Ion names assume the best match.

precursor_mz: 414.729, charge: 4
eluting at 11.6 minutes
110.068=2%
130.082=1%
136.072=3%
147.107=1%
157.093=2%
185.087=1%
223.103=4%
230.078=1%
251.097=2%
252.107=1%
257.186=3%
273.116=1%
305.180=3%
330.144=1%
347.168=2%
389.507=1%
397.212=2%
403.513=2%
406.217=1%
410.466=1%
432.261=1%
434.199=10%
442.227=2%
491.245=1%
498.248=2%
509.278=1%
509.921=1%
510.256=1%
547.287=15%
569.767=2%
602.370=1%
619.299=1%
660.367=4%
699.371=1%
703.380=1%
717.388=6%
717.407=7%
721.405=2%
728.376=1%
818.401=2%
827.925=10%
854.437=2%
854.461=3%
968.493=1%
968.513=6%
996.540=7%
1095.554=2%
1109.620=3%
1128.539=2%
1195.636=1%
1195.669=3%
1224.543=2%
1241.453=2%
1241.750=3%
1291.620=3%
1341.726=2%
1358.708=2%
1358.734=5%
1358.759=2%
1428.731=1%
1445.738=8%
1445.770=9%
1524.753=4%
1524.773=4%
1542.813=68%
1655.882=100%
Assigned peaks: y3 +GRD 347.168, y4 +S 434.199, y5 +L 547.287, y6 +I 660.367, y7 +G 717.388, y8 +H 854.437, y9 +N 968.493, y11 +VK 1195.669, y12 +Y 1358.708, y13 +S 1445.738, y14 +P 1542.813, b9 996.540, b10 +I 1109.620, y2-NH3 273.116, y3-NH3 330.144, y7-H2O 699.371, y12-NH3 1341.726, y13-NH3 1428.731, y14-H2O 1524.773, prec-NH3++++ 410.466, prec 1655.882, internal-NH 252.107
Best candidate: IPSYVKNHGILSGRD
Assignment confidence: 99%
Elemental formula: C73H118N22O22
Calculated mass: 1654.8791 Da
Matched intensity: 68%
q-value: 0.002
Observed mass: 1654.887 Da
Residues whose order the peaks leave open: V5-K6, G13-D15

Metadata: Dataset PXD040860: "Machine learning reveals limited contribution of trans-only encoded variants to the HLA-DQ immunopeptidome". Sample origin: Homo sapiens. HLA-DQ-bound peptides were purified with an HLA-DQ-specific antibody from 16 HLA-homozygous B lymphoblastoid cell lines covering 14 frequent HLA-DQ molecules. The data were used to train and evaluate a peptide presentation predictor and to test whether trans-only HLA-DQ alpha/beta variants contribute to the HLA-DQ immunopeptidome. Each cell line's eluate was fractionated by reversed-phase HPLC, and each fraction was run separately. Protease digestion: not performed. Instrument = TripleTOF 5600.